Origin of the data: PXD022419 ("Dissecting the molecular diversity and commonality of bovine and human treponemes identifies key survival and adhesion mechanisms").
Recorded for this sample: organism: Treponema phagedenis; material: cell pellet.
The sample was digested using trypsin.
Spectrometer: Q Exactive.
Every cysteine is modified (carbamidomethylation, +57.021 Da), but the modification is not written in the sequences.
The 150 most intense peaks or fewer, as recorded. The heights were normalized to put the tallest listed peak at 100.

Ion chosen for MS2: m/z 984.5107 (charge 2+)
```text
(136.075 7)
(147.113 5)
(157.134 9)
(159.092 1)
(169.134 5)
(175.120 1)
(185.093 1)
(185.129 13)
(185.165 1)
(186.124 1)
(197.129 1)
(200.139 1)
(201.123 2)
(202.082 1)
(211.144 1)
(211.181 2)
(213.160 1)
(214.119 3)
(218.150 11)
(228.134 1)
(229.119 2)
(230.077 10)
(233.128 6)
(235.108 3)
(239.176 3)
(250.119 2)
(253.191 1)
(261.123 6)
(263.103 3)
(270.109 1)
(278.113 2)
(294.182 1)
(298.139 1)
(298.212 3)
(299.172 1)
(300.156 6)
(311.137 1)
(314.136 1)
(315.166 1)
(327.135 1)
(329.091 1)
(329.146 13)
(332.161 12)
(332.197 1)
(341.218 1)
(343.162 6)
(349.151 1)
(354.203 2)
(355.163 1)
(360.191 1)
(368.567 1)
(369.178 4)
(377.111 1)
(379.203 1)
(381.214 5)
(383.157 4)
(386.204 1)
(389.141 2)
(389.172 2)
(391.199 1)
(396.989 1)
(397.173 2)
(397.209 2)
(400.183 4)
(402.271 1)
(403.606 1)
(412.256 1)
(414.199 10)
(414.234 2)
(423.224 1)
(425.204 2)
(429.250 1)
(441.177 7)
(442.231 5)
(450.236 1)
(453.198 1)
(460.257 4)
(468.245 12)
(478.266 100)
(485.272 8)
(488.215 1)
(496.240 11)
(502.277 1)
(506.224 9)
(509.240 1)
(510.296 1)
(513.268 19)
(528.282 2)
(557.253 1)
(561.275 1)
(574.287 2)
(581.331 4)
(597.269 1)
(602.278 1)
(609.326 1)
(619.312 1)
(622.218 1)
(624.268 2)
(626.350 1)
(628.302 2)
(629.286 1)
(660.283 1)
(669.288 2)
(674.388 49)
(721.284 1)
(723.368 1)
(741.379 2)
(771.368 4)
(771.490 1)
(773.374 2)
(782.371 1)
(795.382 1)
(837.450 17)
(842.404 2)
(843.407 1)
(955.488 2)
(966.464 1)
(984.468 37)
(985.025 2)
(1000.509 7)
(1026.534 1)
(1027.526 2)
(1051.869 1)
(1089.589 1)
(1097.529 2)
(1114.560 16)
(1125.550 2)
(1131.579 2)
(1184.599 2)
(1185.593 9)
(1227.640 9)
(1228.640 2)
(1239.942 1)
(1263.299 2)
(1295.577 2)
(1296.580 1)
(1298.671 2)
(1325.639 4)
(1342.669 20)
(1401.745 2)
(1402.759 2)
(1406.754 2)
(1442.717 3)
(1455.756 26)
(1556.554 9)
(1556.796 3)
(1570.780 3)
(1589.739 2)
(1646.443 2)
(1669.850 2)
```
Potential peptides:
* ALDNVIDLNYYPVPYAK - 0.99
Modifications: none
Mass error: +1.4 ppm
Matched intensity: 70%
Stretches of unproven order: A1-L2, P12-V13
Assigned peaks:
Y immonium: 136.075
y1+: 147.113
a2+: 157.134
internal PV-CO: 169.134
b2+: 185.129
internal VI-CO: 185.165
internal NV-CO: 186.124
internal PV: 197.129
y2-H2O+: 200.139
y2-NH3+: 201.123
internal DN-CO: 202.082
internal VI: 213.160
internal NV: 214.119
y2+: 218.150
internal LN: 228.134
internal LD: 229.119
internal DN: 230.077
internal YP-CO: 233.128
internal YA: 235.108
internal NY-CO: 250.119
internal YP: 261.123
internal NY: 278.113
internal PVP: 294.182
b3+: 300.156
internal YY: 327.135
internal DNV: 329.146
internal PYA: 332.161
internal LDN: 343.162
internal YPV: 360.191
y3+: 381.214
a4+: 386.204
internal LNY: 391.199
b4-NH3+: 397.173
b4+: 414.199
internal NYY: 441.177
internal LDNV: 442.231
y4-H2O+: 460.257
y4+: 478.266
a5+: 485.272
b5-NH3+: 496.240
internal DLNY: 506.224
b5+: 513.268
internal PVPYA: 528.282
b6-NH3+: 609.326
b6+: 626.350
y6+: 674.388
b7-H2O+: 723.368
b7+: 741.379
y7+: 837.450
y8+: 1000.509
y9-NH3+: 1097.529
y9+: 1114.560
b10+: 1131.579
y10+: 1227.640
y10+ iso1: 1228.640
y11-NH3+: 1325.639
y11+: 1342.669
y12+: 1455.756
b14-NH3+: 1570.780